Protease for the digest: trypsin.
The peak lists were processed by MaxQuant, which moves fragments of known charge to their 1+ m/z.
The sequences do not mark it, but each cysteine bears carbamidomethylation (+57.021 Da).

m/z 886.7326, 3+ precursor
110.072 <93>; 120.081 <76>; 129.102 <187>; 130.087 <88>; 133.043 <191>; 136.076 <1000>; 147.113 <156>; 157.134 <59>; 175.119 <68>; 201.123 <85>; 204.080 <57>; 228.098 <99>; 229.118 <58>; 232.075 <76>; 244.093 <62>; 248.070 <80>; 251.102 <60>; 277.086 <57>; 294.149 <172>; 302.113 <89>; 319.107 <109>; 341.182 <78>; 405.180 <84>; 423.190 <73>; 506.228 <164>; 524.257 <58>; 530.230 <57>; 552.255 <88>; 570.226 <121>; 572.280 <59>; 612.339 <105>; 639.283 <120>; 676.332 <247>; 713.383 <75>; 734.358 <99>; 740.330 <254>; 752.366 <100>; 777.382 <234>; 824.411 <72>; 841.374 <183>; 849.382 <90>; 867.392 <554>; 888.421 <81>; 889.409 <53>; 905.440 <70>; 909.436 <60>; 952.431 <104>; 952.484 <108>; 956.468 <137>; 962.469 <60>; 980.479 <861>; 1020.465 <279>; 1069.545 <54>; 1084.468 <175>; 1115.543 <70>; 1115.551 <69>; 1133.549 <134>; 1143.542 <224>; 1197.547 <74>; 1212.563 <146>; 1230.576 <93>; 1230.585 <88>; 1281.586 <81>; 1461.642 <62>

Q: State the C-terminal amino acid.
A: Lysine, symbol K.

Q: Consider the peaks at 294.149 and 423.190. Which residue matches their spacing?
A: gap=129.041; residue=glutamate (E); residue mass=129.043

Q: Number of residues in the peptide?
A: Its length is 24 residues.

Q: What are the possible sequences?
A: AATNGHSIDIYSCALDQTGLM(ox)EM(ox)K (0.99)

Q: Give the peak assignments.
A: 147.113 is y1 | 294.149 is y2 | 423.190 is y3 | 570.226 is y4 | 740.330 is y6 | 841.374 is y7 | 1084.468 is y9 | 1197.547 is y10 | 552.255 is b6 | 639.283 is b7 | 752.366 is b8 | 867.392 is b9 | 980.479 is b10 | 1143.542 is b11 | 572.280 is b11++ | 1230.576 is b12 | 1461.642 is b14 | 129.102 is y1-H2O | 130.087 is y1-NH3 | 405.180 is y3-H2O | 506.228 is y4-CH4SO | 676.332 is y6-CH4SO | 777.382 is y7-CH4SO | 905.440 is y8-CH4SO | 1020.465 is y9-CH4SO | 1133.549 is y10-CH4SO | 734.358 is b8-H2O | 849.382 is b9-H2O | 962.469 is b10-H2O | 1212.563 is b12-H2O | 524.257 is a6 | 952.484 is a10 | 1115.551 is a11 | 201.123 is internal SI | 204.080 is internal CA-CO | 229.118 is internal ID | 232.075 is internal CA | 244.093 is internal DQ | 248.070 is internal SC | 251.102 is internal YS | 277.086 is internal M(ox)E | 319.107 is internal SCA | 110.072 is Imm-H | 133.043 is Imm-C(cam) | 136.076 is Imm-Y

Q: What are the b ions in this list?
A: b6, b7, b8, b9, b10, b11, b12 and b14.

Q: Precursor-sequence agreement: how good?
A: Using the theoretical m/z of 886.7330, one obtains an error of -0.4 ppm.

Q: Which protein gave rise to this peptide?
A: Protein transport protein SEC23 (LOC118275263, A0A9R0DQI1, Spodoptera frugiperda), residues 339 to 362; it is shared, with other genes numbering 2.